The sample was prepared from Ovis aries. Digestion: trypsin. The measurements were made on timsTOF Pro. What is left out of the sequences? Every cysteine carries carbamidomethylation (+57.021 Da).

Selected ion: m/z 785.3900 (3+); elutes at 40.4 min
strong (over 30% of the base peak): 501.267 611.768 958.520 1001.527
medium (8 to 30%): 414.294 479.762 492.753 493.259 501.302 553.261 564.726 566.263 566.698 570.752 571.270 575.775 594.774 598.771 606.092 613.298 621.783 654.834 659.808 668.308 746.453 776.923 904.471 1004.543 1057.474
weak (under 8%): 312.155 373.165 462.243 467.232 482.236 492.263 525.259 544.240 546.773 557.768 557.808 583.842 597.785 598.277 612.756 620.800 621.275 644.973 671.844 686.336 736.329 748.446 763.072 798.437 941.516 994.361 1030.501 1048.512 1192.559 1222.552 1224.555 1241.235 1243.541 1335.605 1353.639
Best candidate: FFTFHADICTLPDTEKQIK[Carbamyl] 25%; else FFTFHADICTLPDTEK[Carbamyl]QIK 10%
Too few site-determining ions to place the modification firmly.
Peak annotations for the first candidate: y8-H2O++ 492.263, y8-NH3++ 492.753, y8-NH3++ M+1 493.259, y8++ 501.267, y9++ 557.808, internal PDTEK 571.270, b10-H2O++ 611.768, b11-H2O++ 668.308, y7 904.471, y8 1001.527, y17++ 1030.501, b11-H2O 1335.605, b11 1353.639